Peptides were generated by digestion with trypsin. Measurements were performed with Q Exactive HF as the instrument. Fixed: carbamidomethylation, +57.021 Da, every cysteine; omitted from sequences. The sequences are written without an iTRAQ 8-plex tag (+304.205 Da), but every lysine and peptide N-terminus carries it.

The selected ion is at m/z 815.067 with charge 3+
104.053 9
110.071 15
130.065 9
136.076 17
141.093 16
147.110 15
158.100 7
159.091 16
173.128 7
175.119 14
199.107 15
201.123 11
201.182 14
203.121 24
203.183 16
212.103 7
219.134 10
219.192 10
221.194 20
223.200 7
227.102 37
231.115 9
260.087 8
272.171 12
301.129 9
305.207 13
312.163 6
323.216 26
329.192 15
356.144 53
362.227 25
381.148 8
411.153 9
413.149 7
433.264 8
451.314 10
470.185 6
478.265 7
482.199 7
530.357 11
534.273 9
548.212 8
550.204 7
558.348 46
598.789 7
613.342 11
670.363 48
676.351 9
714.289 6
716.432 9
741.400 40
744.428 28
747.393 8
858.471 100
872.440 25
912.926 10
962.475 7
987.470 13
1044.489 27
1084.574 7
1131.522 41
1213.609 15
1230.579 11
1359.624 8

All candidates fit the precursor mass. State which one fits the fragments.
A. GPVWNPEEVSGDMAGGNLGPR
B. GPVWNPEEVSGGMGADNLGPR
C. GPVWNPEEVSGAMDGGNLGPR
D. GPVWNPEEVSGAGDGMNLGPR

Option A, GPVWNPEEVSGDMAGGNLGPR. b and y ions matched to peaks: 17 for A, 13 for B, 15 for C and 13 for D.

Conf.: almost certain
Fragment assignments:
m/z 104.053: M immonium
m/z 159.091: W immonium
m/z 175.119: y1
m/z 199.107: internal PE-CO
m/z 212.103: internal NP
m/z 227.102: internal PE
m/z 260.087: internal SGD
m/z 272.171: y2
m/z 301.129: internal WN
m/z 312.163: y3-NH3
m/z 329.192: y3
m/z 356.144: internal PEE
m/z 470.185: internal NPEE
m/z 530.357: a3
m/z 558.348: b3
m/z 613.342: y6
m/z 670.363: y7
m/z 741.400: y8
m/z 744.428: b4
m/z 858.471: b5
m/z 872.440: y9
m/z 987.470: y10
m/z 1044.489: y11
m/z 1084.574: b7
m/z 1131.522: y12
m/z 1213.609: b8
m/z 1230.579: y13
m/z 1359.624: y14